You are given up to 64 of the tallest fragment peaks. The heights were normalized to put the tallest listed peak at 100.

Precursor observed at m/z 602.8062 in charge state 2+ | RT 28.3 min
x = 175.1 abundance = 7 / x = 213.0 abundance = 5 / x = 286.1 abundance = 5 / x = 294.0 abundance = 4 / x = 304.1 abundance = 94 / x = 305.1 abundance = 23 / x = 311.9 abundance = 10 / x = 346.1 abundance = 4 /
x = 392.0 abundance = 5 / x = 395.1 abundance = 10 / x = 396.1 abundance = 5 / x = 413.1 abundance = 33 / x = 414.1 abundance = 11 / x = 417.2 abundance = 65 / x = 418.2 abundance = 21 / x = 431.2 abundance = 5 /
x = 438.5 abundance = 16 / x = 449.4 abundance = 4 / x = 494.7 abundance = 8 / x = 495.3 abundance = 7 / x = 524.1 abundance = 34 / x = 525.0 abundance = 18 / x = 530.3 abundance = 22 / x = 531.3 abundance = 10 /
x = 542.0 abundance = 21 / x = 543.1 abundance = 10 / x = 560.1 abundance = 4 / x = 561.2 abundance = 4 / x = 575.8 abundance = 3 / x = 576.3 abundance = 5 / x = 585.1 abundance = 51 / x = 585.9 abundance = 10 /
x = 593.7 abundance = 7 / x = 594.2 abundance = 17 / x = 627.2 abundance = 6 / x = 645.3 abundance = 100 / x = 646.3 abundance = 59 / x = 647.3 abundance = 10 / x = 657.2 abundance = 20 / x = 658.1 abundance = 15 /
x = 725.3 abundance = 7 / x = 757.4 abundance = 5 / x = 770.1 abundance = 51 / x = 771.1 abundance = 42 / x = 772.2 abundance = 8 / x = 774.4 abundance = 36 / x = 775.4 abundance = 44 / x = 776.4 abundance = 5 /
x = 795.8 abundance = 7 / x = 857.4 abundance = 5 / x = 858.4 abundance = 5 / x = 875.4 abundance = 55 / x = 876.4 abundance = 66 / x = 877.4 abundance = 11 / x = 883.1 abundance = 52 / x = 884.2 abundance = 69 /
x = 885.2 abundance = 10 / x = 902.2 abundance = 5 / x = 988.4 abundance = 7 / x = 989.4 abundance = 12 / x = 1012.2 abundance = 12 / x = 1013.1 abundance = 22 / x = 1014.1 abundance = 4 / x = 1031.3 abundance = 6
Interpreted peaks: [(175.1, "y1 +R"), (304.1, "y2 +E"), (417.2, "y3 +I"), (530.3, "y4 +L"), (645.3, "y5 +D"), (774.4, "y6 +E"), (875.4, "y7 +T"), (438.5, "y7^2"), (988.4, "y8 +I"), (494.7, "y8^2"), (431.2, "b4"), (560.1, "b5 +E"), (286.1, "y2-H2O"), (627.2, "y5-H2O"), (757.4, "y6-NH3"), (857.4, "y7-H2O"), (413.1, "b4-H2O"), (657.2, "b6-H2O"), (414.1, "b4-H2O+i"), (418.2, "y3+i"), (531.3, "y4+i")]
Best match: ESITEDLIER
Est. probability: 99%
PTMs: none; Formula: C50H85N13O21; Calculated mass: 1203.5983 Da; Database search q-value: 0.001; Protein match: Chaperone protein DnaK (dnaK, Q9HRY2); Specificity: one end was not made by the enzyme

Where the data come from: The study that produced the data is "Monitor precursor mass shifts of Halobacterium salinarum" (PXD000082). Species listed for the study: Halobacterium salinarum and Homo sapiens. Recorded for this sample: strain: NRC-1; material: gas vesicle-depleted cell lysate; medium: complex Halobacterium medium with trace metals (CM+). The proteins were cleaved with trypsin. Fragment spectra were generated by CID and measured on LTQ Orbitrap. Fragment tolerance: 0.5 m/z.